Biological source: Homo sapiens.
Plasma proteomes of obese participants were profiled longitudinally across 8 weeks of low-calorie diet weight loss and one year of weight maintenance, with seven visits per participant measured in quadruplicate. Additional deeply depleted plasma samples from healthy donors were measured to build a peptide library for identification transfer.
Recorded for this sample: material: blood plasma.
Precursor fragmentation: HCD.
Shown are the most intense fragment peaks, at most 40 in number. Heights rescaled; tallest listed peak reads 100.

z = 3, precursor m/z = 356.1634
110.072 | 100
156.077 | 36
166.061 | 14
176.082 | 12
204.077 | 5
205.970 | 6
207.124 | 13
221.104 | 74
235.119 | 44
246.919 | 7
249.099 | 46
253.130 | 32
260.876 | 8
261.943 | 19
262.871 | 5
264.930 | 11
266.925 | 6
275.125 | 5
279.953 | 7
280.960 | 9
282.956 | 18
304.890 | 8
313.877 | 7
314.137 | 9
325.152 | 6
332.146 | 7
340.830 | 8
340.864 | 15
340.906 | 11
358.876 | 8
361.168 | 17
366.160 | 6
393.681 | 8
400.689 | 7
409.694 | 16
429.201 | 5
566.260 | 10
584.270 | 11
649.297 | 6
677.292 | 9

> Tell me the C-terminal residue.
Histidine, H.

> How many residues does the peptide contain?
The peptide is 9 residues long.

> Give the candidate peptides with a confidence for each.
[-17.0265]-QHPHGHHPH
Confidence: very high, 99%

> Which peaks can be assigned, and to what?
mz,ion
110.072,imm H
221.104,a2
249.099,b2
235.119,y2-H2O
156.077,y1
253.130,y2
361.168,y6++
409.694,y7++
584.270,y5
566.260,internal PHGHH
677.292,b6
332.146,internal HGH
649.297,a6
429.201,internal HPHG
275.125,internal HH